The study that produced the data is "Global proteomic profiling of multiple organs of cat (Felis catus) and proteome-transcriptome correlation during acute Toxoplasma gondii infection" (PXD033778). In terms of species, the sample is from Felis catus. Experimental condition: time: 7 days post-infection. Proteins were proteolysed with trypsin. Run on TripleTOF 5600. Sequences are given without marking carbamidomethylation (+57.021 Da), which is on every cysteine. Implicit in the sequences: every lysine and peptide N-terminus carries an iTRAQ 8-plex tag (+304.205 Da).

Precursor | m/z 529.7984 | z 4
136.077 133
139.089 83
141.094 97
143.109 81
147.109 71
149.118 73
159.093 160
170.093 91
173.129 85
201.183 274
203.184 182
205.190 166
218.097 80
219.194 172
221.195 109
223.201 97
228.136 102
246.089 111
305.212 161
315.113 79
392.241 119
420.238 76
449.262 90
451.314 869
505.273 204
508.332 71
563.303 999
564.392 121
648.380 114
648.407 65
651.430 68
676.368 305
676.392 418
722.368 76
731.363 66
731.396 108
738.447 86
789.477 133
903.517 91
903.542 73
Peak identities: 451.314 [y1 +K]; 564.392 [y2 +L]; 651.430 [y3 +S]; 392.241 [b1 +S]; 449.262 [b2 +G]; 563.303 [b3 +N]; 676.392 [b4 +I]; 789.477 [b5 +I]; 903.517 [b6 +N]; 246.089 [int(NM)]; 305.212 [intact tag]
Peptide candidates:
* SGNIINMSSVASSLK | 99%
Modifications: only the fixed ones
Molecular formula: C76[13C]14H158N24[15N]2O29S
Mass error: -8.2 ppm
Backbone bonds with an ion: 9 of 14
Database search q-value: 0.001
Taxon: Felis catus
Order taken from the database: M7-S12